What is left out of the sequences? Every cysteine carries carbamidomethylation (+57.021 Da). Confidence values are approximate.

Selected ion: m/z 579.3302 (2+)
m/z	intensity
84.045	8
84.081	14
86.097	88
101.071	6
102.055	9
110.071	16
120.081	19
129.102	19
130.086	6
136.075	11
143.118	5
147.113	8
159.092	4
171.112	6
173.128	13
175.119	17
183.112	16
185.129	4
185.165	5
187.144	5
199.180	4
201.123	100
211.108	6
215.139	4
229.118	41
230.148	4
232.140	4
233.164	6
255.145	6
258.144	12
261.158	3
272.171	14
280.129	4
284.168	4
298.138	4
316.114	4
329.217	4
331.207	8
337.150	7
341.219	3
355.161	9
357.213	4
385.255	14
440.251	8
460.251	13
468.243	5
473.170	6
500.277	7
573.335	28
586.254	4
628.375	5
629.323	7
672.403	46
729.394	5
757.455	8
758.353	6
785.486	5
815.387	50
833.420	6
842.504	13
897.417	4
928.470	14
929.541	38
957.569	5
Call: EVSGIVLEVGR (almost certain)
Mods: none
Molecular formula: C50H88N14O17
Calculated monoisotopic mass: 1156.6452 Da
Mass error: +0.6 ppm
Bonds covered: 9 of 10
Protein: Quinone oxidoreductase-like protein 1 (Cryzl1, Q921W4)
Peaks accounted for: 84.05 -> imm E-H2O | 86.10 -> imm L/I | 102.06 -> a1 | 143.12 -> GI-CO internal | 171.11 -> GI internal | 175.12 -> y1 | 201.12 -> a2 | 211.11 -> b2-H2O | 229.12 -> b2 | 232.14 -> y2 | 258.14 -> SGI internal | 298.14 -> b3-H2O | 331.21 -> y3 | 355.16 -> b4-H2O | 357.21 -> VSGI internal | 460.25 -> y4 | 468.24 -> b5-H2O | 573.34 -> y5 | 672.40 -> y6 | 785.49 -> y7 | 842.50 -> y8 | 929.54 -> y9

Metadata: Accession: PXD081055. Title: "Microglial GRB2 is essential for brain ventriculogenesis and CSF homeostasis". The sample derives from Mus musculus. Sample details: material: whole brain; genotype: wild type (Grb2 fl/fl control). Protein digestion was performed with trypsin. Precursors were fragmented using HCD; instrument: Q Exactive Plus.